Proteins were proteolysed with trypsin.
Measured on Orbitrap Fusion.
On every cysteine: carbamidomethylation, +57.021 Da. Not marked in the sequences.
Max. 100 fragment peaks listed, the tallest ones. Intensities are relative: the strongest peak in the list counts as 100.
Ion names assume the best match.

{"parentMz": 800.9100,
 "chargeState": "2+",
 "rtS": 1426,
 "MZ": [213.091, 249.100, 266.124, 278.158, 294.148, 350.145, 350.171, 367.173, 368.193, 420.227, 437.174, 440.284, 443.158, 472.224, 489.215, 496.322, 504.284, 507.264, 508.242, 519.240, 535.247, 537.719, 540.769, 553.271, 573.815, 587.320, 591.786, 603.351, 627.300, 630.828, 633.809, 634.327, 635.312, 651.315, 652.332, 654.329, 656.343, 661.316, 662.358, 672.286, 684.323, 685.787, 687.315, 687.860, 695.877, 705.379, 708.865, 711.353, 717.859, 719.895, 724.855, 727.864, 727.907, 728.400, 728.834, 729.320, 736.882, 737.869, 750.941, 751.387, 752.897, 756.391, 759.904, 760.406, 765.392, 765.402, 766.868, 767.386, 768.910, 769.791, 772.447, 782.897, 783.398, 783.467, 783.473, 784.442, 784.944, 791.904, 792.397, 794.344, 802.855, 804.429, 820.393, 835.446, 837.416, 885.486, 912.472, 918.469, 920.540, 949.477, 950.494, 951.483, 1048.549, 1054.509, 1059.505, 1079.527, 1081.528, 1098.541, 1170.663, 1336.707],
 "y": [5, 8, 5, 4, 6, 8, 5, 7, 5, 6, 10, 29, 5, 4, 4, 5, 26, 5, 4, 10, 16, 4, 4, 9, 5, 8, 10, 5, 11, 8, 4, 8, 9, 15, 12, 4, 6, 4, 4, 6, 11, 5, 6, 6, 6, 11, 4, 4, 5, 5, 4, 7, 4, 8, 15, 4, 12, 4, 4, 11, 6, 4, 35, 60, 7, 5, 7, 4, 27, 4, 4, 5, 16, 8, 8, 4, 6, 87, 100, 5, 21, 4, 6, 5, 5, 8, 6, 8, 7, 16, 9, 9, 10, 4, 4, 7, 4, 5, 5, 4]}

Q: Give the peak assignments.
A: 294.15 y2 | 504.28 y4 | 651.32 y5 | 835.45 y7 | 949.48 y8 | 1048.55 y9 | 736.88 y13(2+) | 266.12 b2 | 367.17 b3 | 553.27 b5 | 652.33 b6 | 837.42 b8 | 950.49 b9 | 727.86 b13(2+) | 440.28 y4-64 | 587.32 y5-64 | 885.49 y8-64 | 249.10 b2-17 | 350.15 b3-17 | 437.17 b4-17 | 634.33 b6-18 | 635.31 b6-17 | 820.39 b8-17 | 1079.53 b10-18 | 540.77 b10-17(2+) | 768.91 precursor-64(2+) | 791.90 precursor-18(2+) | 792.40 precursor-17(2+)

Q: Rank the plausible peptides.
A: QHTSVVNAIM[Oxidation]PLM[Oxidation]K 99%